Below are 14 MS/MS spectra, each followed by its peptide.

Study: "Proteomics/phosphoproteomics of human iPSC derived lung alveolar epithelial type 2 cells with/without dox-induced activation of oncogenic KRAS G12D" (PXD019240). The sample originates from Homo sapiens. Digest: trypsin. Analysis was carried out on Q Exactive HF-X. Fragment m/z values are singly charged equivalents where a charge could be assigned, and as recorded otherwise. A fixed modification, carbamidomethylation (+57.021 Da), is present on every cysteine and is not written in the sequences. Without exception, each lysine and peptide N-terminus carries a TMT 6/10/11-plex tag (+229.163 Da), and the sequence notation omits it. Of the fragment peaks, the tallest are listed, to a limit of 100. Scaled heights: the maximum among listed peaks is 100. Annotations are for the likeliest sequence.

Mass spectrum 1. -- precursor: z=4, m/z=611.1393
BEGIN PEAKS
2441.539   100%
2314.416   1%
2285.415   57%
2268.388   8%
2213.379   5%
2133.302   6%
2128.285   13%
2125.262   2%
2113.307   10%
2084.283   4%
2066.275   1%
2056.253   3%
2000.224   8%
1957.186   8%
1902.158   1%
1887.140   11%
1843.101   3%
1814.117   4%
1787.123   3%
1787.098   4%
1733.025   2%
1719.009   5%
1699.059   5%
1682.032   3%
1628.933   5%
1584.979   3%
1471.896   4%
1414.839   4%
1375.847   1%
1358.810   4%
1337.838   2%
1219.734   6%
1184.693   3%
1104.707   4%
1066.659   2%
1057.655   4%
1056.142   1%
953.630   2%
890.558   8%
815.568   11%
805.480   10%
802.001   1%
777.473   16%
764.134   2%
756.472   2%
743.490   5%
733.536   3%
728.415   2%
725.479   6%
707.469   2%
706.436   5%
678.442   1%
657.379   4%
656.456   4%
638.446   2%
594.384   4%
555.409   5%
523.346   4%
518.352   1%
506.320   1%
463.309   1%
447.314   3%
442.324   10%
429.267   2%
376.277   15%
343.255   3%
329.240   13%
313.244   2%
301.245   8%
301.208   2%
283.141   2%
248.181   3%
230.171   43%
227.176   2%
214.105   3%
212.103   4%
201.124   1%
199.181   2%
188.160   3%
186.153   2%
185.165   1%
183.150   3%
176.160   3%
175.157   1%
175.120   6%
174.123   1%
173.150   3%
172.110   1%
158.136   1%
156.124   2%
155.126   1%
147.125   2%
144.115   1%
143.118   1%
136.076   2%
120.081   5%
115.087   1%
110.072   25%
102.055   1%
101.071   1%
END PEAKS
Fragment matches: 376.28 y1; 733.54 y2; 1104.71 y5; 1219.73 y6; 1375.85 y7; 1699.06 y10; 1887.14 y12; 2000.22 y13; 2113.31 y14; 329.24 b1; 442.32 b2; 555.41 b3; 656.46 b4; 743.49 b5; 953.63 b7; 1337.84 b10; 2066.28 b14; 1358.81 y7-NH3; 1471.90 y8-NH3; 1584.98 y9-NH3; 1682.03 y10-NH3; 638.45 b4-H2O; 725.48 b5-H2O; 301.25 a1; 2441.54 p; 102.06 immonium E; 230.17 whole tag
Peptide: VILTSPLIRDELEKK
Assignment confidence: 99%
Monoisotopic mass: 2440.5237 Da; Bonds covered: 11 of 14; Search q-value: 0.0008

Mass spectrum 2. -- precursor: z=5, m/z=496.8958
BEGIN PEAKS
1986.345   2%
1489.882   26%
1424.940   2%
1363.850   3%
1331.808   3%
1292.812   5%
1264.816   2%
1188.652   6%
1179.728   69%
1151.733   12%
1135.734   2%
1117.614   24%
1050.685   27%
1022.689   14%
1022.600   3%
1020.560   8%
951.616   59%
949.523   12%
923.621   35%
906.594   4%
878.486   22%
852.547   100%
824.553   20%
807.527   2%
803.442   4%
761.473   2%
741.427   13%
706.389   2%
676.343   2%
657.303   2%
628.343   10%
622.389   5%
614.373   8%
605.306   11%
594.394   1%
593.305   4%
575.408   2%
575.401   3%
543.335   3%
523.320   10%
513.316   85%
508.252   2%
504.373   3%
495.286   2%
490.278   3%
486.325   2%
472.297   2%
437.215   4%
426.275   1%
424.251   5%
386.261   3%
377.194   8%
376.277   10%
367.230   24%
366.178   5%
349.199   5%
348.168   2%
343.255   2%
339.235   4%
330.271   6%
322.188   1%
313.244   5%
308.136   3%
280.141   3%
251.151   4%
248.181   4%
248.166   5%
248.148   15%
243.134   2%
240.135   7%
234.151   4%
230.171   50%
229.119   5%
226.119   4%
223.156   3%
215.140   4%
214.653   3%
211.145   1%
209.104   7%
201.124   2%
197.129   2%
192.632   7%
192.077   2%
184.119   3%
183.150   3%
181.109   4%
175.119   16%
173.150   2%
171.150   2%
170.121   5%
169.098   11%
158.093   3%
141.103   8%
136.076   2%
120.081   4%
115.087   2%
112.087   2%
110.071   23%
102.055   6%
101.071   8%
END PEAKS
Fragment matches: 175.12 y1; 513.32 y4; 628.34 y5; 741.43 y6; 878.49 y7; 949.52 y8; 1020.56 y9; 1117.61 y10; 1188.65 y11; 367.23 b1; 184.12 b1²⁺; 495.29 b2; 248.15 b2²⁺; 852.55 b3; 951.62 b4; 1050.69 b5; 1179.73 b6; 1292.81 b7; 1363.85 b8; 158.09 y1-NH3; 339.24 a1; 824.55 a3; 923.62 a4; 1022.69 a5; 1151.73 a6; 1264.82 a7; 141.10 int(AP-CO); 169.10 int(AP); 181.11 int(AH-CO); 201.12 int(VE-CO); 209.10 int(AH); 215.14 int(EI-CO); 223.16 int(HL-CO); 226.12 int(PQ); 229.12 int(VE); 240.14 int(APA); 243.13 int(EI); 251.15 int(HL); 280.14 int(AAH); 322.19 int(AHL); 366.18 int(HLD); 377.19 int(PAAH); 437.22 int(AHLD); 486.33 int(QK); 490.28 int(PAAHL); 605.31 int(PAAHLD); 101.07 immonium Q; 102.06 immonium E; 110.07 immonium H; 112.09 immonium R-NH3; 230.17 whole tag
Peptide: HQKVVEIAPAAHLDPQLR
Assignment confidence: 99%
Monoisotopic mass: 2479.4429 Da; Bonds covered: 15 of 17; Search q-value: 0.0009

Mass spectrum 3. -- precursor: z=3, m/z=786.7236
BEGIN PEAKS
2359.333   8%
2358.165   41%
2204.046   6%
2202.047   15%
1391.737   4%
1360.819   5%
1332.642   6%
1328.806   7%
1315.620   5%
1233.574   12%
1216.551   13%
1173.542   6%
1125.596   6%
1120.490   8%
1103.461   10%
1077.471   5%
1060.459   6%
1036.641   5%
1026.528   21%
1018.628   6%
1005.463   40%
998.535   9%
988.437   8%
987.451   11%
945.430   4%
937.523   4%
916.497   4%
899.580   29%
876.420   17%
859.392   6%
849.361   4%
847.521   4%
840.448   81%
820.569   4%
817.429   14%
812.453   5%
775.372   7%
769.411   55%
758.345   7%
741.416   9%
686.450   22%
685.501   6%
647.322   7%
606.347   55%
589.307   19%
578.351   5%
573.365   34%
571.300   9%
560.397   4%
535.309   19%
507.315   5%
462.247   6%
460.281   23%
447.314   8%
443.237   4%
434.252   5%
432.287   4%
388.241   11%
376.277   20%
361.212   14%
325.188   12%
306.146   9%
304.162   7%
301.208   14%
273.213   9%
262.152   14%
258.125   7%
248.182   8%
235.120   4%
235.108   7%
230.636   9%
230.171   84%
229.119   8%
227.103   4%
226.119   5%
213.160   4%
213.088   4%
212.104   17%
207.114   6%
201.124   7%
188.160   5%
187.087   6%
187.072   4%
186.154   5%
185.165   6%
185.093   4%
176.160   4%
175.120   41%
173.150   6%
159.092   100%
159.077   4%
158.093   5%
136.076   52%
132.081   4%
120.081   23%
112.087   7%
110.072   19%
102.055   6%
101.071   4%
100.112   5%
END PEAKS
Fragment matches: 175.12 y1; 304.16 y2; 230.64 y3²⁺; 589.31 y4; 775.37 y6; 876.42 y7; 1005.46 y8; 1120.49 y9; 1233.57 y10; 1332.64 y11; 301.21 b1; 388.24 b2; 535.31 b3; 606.35 b4; 769.41 b5; 840.45 b6; 1026.53 b7; 1125.60 b8; 158.09 y1-NH3; 443.24 y3-NH3; 571.30 y4-H2O; 758.35 y6-NH3; 859.39 y7-NH3; 987.45 y8-H2O; 988.44 y8-NH3; 1103.46 y9-NH3; 1216.55 y10-NH3; 1315.62 y11-NH3; 273.21 a1; 507.32 a3; 578.35 a4; 741.42 a5; 812.45 a6; 998.54 a7; 2358.17 p; 159.08 int(TG); 185.17 int(VL-CO); 187.07 int(GE); 201.12 int(LD-CO); 207.11 int(SF-CO); 213.16 int(VL); 229.12 int(LD); 235.11 int(SF); 258.13 int(AW); 306.15 int(SFA); 102.06 immonium E; 112.09 immonium R-NH3; 120.08 immonium F; 136.08 immonium Y; 159.09 immonium W; 230.17 whole tag
Peptide: ASFAYAWVLDETGEERER
Assignment confidence: 99%
Monoisotopic mass: 2357.1491 Da; Bonds covered: 16 of 17; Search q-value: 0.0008

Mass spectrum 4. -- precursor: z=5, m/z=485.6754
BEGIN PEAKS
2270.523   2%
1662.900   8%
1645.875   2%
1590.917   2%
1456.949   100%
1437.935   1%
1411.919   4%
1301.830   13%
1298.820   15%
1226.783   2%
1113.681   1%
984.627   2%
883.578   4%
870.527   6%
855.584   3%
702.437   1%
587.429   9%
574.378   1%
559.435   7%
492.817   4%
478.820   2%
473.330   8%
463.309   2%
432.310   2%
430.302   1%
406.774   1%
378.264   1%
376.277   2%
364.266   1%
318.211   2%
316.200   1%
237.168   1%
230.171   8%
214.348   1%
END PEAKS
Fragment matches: 376.28 y1; 463.31 y2; 1113.68 b6; 1662.90 b10; 883.58 b4-H2O; 1645.88 b10-NH3; 230.17 whole tag
Peptide: GTKRPDDRYDTPTSK
Assignment confidence: 90%
Monoisotopic mass: 2423.3377 Da; Bonds covered: 4 of 14; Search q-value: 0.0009

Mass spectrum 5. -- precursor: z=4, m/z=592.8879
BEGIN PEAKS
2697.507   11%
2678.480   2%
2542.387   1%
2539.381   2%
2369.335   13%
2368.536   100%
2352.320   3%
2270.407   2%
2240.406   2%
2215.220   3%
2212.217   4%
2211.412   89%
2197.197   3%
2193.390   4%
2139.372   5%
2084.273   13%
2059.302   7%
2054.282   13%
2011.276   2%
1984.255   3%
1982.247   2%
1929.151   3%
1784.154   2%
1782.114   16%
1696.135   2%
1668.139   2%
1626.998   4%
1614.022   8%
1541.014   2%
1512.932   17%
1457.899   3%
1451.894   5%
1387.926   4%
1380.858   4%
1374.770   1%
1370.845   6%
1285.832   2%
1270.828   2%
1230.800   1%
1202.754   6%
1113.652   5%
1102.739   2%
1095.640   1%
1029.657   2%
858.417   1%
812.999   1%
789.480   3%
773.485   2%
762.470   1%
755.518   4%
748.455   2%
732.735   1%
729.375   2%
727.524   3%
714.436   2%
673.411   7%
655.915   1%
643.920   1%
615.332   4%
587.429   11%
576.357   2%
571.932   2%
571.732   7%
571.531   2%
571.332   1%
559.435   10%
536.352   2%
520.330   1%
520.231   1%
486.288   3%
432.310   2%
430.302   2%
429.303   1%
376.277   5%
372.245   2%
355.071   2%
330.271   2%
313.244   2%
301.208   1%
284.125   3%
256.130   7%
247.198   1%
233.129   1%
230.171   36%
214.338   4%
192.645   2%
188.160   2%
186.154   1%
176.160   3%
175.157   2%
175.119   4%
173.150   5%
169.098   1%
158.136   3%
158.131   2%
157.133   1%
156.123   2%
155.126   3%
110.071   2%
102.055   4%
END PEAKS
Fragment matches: 376.28 y1; 576.36 y3; 673.41 y4; 1387.93 y6; 1614.02 y8; 1782.11 y10; 587.43 b1; 755.52 b3; 1696.14 b7; 559.44 a1; 727.52 a3; 1668.14 a7; 2368.54 p; 102.06 immonium E; 230.17 whole tag
Peptide: KPAPEKKPAEK
Assignment confidence: 90%
Monoisotopic mass: 2367.5228 Da; Bonds covered: 6 of 10; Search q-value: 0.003

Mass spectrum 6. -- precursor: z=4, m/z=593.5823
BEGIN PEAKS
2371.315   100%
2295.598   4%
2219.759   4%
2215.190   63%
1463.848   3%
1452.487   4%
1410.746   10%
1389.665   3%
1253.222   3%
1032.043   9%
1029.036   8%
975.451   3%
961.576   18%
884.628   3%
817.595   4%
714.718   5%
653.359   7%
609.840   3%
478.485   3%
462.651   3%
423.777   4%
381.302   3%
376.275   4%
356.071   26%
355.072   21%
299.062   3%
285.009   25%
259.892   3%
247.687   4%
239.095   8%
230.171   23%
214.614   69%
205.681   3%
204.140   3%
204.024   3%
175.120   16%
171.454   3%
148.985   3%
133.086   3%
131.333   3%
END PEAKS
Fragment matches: 175.12 y1; 1410.75 y9; 423.78 b4²⁺; 961.58 b5; 609.84 b7²⁺; 653.36 b8²⁺; 2371.32 p; 230.17 whole tag
Peptide: TKSADEQSIYEKER
Assignment confidence: 90%
Monoisotopic mass: 2370.2999 Da; Bonds covered: 5 of 13; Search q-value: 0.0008

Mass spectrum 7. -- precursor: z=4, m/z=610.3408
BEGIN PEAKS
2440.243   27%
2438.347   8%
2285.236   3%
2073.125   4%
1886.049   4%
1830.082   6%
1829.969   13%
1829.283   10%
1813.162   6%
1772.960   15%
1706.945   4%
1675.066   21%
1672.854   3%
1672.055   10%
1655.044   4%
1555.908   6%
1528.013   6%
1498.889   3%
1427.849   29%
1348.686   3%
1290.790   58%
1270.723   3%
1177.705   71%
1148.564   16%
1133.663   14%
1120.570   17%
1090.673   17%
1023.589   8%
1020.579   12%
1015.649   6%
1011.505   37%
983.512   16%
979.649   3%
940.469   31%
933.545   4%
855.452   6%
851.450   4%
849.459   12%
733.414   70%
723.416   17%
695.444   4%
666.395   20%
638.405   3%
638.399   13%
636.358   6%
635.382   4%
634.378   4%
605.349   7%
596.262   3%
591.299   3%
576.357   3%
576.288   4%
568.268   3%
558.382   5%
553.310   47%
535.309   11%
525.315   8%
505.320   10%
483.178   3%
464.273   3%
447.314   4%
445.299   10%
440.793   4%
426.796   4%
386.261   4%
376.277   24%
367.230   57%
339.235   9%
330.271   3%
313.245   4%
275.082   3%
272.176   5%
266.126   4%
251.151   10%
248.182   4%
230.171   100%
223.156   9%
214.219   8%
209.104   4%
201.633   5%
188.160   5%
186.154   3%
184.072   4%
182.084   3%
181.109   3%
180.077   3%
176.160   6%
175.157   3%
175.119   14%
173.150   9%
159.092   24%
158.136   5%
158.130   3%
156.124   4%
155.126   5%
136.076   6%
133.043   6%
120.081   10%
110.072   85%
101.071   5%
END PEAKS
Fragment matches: 376.28 y1; 505.32 y2; 636.36 y3; 733.41 y4; 1090.67 y5; 1177.71 y6; 1290.79 y7; 1427.85 y8; 1498.89 y9; 1555.91 y10; 1772.96 y12; 1886.05 y13; 367.23 b1; 553.31 b2; 666.40 b3; 723.42 b4; 940.47 b6; 1011.51 b7; 1148.56 b8; 1348.69 b10; 339.24 a1; 525.32 a2; 638.40 a3; 983.51 a7; 1120.57 a8; 2438.35 p; 181.11 int(AH-CO); 209.10 int(AH); 223.16 int(HL-CO); 251.15 int(HL); 266.13 int(GAH); 275.08 int(GCG); 445.30 int(SK); 558.38 int(LSK); 695.44 int(HLSK); 110.07 immonium H; 133.04 immonium C(cam); 159.09 immonium W; 230.17 whole tag
Peptide: HWIGCGAHLSKPMEK
Assignment confidence: 99%
Monoisotopic mass: 2437.3331 Da; Bonds covered: 14 of 14; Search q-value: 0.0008

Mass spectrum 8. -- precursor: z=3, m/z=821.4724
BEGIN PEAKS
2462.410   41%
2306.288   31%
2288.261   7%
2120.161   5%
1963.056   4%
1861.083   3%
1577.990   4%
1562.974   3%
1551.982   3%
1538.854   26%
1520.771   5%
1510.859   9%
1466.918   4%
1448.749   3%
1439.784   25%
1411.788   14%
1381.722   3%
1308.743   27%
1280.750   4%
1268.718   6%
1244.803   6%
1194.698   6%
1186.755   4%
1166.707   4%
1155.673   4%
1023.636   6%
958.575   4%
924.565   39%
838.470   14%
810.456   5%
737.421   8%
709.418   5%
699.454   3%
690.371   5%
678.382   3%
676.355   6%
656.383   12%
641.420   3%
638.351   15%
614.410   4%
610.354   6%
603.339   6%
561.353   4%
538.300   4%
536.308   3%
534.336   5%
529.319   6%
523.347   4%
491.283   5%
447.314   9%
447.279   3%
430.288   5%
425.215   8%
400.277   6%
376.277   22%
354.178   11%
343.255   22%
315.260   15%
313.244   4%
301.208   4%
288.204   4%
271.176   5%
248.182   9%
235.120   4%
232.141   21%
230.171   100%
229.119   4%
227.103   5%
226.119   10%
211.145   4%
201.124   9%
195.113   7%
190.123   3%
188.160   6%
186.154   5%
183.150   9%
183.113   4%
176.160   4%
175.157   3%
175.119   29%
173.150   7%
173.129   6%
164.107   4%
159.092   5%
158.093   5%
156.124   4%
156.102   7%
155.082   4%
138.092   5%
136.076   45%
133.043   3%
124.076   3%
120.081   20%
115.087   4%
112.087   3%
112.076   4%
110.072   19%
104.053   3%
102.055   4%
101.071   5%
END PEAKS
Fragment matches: 175.12 y1; 288.20 y2; 699.45 y6; 924.57 y8; 1023.64 y9; 1268.72 y11; 2120.16 y16; 343.26 b1; 603.34 b3; 690.37 b4; 1194.70 b6; 1308.74 b7; 1439.78 b8; 1538.85 b9; 1963.06 b13; 158.09 y1-NH3; 271.18 y2-NH3; 315.26 a1; 1166.71 a6; 1280.75 a7; 1411.79 a8; 1510.86 a9; 2462.41 p; 354.18 int(PQQ); 425.22 int(PQQA); 538.30 int(PQQAL); 101.07 immonium Q; 102.06 immonium E; 104.05 immonium M; 112.09 immonium R-NH3; 120.08 immonium F; 230.17 whole tag
Peptide: IMESFKNMVPQQALVIR
Assignment confidence: 99%
Monoisotopic mass: 2461.3955 Da; Bonds covered: 11 of 16; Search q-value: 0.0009

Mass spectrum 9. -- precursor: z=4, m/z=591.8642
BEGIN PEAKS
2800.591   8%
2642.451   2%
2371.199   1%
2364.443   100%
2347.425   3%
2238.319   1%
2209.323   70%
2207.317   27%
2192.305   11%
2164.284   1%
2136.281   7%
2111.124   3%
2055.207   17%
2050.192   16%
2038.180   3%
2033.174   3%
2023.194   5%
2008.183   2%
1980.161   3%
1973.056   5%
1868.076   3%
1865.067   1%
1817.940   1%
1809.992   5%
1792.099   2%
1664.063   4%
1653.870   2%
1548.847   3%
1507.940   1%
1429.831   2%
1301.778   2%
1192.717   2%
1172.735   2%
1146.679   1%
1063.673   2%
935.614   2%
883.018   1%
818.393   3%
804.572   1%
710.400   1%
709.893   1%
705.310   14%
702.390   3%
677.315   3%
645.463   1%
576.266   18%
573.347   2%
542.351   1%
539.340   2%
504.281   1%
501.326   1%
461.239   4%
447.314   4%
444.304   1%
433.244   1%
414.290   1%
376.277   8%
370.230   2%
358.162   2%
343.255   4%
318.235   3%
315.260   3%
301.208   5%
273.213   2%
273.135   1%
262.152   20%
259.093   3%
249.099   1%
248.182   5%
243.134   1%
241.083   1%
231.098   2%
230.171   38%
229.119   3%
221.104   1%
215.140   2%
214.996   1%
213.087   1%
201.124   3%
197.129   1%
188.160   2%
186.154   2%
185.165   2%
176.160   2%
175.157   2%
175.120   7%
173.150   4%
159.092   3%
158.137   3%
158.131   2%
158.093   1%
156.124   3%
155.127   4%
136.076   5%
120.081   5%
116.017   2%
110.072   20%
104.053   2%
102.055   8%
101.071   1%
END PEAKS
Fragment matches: 376.28 y1; 447.31 y2; 804.57 y3; 935.61 y4; 1063.67 y5; 1192.72 y6; 1792.10 y9; 343.26 b1; 444.30 b2; 573.35 b3; 702.39 b4; 1172.74 b6; 1301.78 b7; 1429.83 b8; 315.26 a1; 2364.44 p; 101.07 immonium Q; 102.06 immonium E; 104.05 immonium M; 230.17 whole tag
Peptide: LTEELKEQMKAK
Assignment confidence: 90%
Monoisotopic mass: 2363.4269 Da; Bonds covered: 10 of 11; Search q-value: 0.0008

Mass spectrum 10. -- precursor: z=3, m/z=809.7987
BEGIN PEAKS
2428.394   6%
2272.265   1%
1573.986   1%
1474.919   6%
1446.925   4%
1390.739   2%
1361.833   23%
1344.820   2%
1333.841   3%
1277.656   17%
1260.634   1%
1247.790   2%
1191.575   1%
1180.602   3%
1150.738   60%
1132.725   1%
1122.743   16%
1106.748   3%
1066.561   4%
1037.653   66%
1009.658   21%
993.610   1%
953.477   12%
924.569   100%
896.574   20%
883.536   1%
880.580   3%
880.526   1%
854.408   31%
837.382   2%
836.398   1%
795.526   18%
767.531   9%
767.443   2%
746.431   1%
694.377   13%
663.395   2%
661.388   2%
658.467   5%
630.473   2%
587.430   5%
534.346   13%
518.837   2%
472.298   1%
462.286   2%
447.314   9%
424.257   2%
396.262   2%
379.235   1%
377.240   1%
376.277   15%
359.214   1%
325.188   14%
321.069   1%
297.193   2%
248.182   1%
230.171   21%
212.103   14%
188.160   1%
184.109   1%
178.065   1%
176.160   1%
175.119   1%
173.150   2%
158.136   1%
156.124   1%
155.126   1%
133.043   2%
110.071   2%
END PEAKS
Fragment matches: 376.28 y1; 447.31 y2; 534.35 y3; 694.38 y4; 854.41 y5; 953.48 y6; 1066.56 y7; 1180.60 y8; 1277.66 y9; 1390.74 y10; 587.43 b1; 658.47 b2; 795.53 b3; 924.57 b4; 1037.65 b5; 1150.74 b6; 1247.79 b7; 1361.83 b8; 1474.92 b9; 1573.99 b10; 836.40 y5-H2O; 837.38 y5-NH3; 1260.63 y9-NH3; 1132.73 b6-H2O; 630.47 a2; 767.53 a3; 896.57 a4; 1009.66 a5; 1122.74 a6; 1333.84 a8; 1446.93 a9; 184.11 int(PN-CO); 212.10 int(PN); 321.07 int(CC); 325.19 int(LPN); 424.26 int(PNLV); 110.07 immonium H; 133.04 immonium C(cam); 230.17 whole tag
Peptide: KAHEILPNLVCCSAK
Assignment confidence: 99%
Monoisotopic mass: 2426.3746 Da; Bonds covered: 14 of 14; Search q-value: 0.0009

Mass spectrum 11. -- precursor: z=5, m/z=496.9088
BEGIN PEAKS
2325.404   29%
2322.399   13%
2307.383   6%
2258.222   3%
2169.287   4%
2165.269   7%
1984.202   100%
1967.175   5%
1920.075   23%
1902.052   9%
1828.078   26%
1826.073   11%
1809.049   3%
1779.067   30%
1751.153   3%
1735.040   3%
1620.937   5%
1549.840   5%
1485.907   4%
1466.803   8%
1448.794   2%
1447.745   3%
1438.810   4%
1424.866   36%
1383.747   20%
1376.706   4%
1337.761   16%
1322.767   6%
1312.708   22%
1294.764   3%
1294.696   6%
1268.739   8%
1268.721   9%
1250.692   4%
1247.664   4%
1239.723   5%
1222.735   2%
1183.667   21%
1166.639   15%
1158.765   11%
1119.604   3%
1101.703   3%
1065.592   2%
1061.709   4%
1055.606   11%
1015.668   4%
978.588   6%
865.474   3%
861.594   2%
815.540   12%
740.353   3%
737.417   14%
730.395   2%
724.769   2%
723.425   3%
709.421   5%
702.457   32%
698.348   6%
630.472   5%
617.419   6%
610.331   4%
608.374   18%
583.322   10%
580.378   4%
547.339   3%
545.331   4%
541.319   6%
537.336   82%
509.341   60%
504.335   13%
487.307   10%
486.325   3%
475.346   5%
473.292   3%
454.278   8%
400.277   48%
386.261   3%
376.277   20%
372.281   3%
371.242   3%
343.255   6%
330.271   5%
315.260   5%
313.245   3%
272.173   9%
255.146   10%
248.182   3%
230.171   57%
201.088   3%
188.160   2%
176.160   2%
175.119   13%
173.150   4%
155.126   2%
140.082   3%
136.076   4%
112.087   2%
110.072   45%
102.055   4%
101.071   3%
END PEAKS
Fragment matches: 376.28 y1; 504.34 y2; 861.59 y3; 1061.71 y5; 1158.77 y6; 1485.91 y9; 1779.07 y11; 702.46 b2; 1322.77 b7; 486.33 y2-H2O; 487.31 y2-NH3; 978.59 b4-NH3; 1294.76 a7; 101.07 immonium Q; 102.06 immonium E; 110.07 immonium H; 112.09 immonium R-NH3; 230.17 whole tag
Peptide: KDHRPETPSIKQK
Assignment confidence: 99%
Monoisotopic mass: 2479.5046 Da; Bonds covered: 7 of 12; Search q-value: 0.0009

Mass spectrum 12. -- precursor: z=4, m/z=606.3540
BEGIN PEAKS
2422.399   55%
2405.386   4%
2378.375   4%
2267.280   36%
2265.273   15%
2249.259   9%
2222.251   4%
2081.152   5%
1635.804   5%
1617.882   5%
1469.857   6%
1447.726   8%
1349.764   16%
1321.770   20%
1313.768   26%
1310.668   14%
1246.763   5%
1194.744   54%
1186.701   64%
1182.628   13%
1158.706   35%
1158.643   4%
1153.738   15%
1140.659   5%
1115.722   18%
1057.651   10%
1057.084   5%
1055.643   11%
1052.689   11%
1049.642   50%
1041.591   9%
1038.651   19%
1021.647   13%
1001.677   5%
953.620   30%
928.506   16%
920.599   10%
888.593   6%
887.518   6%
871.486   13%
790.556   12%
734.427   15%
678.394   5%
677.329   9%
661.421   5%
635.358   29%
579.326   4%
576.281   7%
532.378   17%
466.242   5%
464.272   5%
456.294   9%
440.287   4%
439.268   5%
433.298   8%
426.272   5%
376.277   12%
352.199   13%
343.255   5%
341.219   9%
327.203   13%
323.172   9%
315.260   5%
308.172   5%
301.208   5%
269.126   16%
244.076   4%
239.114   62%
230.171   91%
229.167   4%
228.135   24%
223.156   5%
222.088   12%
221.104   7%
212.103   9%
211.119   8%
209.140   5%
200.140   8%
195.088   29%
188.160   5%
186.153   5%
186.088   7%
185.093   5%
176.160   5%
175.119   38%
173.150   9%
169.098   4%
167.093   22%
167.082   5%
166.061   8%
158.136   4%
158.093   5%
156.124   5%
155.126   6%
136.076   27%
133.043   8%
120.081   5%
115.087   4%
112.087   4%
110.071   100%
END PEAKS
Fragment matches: 175.12 y1; 532.38 y2; 661.42 y3; 887.52 y5; 343.26 b1; 888.59 b4; 1001.68 b5; 1115.72 b6; 1246.76 b7; 158.09 y1-NH3; 1158.64 y8-H2O; 315.26 a1; 2422.40 p; 112.09 immonium R-NH3; 230.17 whole tag
Peptide: ISKTLNMTTSPEEKR
Assignment confidence: 90%
Monoisotopic mass: 2421.3870 Da; Bonds covered: 9 of 14; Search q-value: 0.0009

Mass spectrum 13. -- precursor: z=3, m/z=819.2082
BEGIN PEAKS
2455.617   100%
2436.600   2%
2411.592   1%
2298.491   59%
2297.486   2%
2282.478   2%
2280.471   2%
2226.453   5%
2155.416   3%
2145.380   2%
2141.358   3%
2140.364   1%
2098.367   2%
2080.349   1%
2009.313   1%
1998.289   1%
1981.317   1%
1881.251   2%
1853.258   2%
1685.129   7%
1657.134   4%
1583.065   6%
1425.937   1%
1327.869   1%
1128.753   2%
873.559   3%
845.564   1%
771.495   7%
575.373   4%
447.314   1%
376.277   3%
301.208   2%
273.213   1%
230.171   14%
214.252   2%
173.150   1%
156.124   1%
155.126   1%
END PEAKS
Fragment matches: 376.28 y1; 447.31 y2; 575.37 y4; 771.50 y6; 1128.75 y7; 1583.07 y9; 2155.42 y13; 301.21 b1; 873.56 b5; 1327.87 b7; 1685.13 b8; 1881.25 b10; 2009.31 b12; 2080.35 b13; 273.21 a1; 845.56 a5; 1657.13 a8; 1853.26 a10; 1981.32 a12; 2455.62 p; 230.17 whole tag
Peptide: AGGTKPKKPVGAAK
Assignment confidence: 99%
Monoisotopic mass: 2454.6024 Da; Bonds covered: 7 of 13; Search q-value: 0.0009

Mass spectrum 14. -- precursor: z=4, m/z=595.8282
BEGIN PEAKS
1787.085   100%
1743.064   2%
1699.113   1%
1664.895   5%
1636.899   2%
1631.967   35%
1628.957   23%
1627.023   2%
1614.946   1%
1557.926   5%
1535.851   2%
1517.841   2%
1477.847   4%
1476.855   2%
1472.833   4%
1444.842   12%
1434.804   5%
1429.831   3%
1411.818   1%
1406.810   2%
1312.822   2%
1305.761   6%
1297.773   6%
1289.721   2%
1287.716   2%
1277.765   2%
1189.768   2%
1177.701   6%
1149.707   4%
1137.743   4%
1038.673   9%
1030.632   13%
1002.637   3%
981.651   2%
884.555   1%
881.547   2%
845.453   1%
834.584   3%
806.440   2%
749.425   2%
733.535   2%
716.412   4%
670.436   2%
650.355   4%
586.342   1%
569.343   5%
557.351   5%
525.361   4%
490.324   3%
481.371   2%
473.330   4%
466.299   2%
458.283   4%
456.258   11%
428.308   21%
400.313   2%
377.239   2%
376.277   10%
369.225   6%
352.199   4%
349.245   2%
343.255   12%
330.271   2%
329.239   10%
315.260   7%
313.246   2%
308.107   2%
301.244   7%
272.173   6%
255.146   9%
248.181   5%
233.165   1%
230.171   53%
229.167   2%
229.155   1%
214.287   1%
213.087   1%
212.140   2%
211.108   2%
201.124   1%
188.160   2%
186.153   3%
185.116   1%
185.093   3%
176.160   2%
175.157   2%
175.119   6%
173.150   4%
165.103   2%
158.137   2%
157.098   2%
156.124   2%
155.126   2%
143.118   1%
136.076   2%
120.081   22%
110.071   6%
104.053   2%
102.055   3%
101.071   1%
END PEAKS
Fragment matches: 175.12 y1; 272.17 y2; 369.23 y3; 185.12 y3²⁺; 456.26 y4; 569.34 y5; 716.41 y6; 845.45 y7; 343.26 b1; 458.28 b2; 586.34 b3; 1030.63 b5; 1177.70 b6; 1305.76 b7; 1434.80 b8; 1535.85 b9; 1664.90 b10; 255.15 y2-NH3; 352.20 y3-NH3; 1517.84 b9-H2O; 315.26 a1; 1002.64 a5; 1149.71 a6; 1277.77 a7; 1406.81 a8; 1636.90 a10; 101.07 immonium Q; 102.06 immonium E; 120.08 immonium F; 230.17 whole tag
Peptide: IDQSKFQETEFLSPPR
Assignment confidence: 99%
Monoisotopic mass: 2379.2840 Da; Bonds covered: 14 of 15; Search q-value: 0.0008